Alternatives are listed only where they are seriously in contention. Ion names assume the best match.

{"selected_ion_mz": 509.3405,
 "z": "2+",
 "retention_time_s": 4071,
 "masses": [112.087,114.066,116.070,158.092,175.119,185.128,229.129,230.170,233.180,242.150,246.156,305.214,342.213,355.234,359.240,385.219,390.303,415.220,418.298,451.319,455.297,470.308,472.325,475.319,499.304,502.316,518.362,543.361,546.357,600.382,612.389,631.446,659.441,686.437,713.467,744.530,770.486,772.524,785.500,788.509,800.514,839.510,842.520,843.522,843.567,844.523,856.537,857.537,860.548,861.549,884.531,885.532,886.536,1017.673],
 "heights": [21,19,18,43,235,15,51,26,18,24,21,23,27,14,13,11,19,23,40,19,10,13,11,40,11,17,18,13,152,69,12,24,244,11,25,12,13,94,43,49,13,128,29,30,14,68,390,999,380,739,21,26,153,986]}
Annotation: y1 175.119, y2 246.156, y3 359.240, y4 472.325, y5 543.361, y6 600.382, b1 418.298, b2 475.319, b3 546.357, b4 659.441, b5 772.524, b6 843.567, y1-NH3 158.092, y2-NH3 229.129, y3-NH3 342.213, y4-NH3 455.297, a1 390.303, a3 518.362, a4 631.446, a5 744.530, prec 1017.673, int(GAL) 242.150, int(GALL) 355.234, Imm-R-NH3 112.087, cleaved tag 305.214
Rank 1: (tmtpro)-LGALLAR
Certainty: 0.99
Not ruled out: none close
Molecular formula: C40[13C]7H85N11[15N]2O11
Precursor error: -0.3 ppm
Intensity explained: 40%
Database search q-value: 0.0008
Measured neutral mass: 1016.666 Da
Order not fixed by the main ion series: none

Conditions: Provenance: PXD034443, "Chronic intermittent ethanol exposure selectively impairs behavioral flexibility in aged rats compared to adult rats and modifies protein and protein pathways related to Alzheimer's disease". Species of origin: Rattus norvegicus. Recorded for this sample: material: hippocampus; time: aged (70 weeks old at start); tmt mix: ethanol gavage and water gavage rats; fraction: 21. Protein digestion was performed with trypsin. Acquired on Q Exactive HF.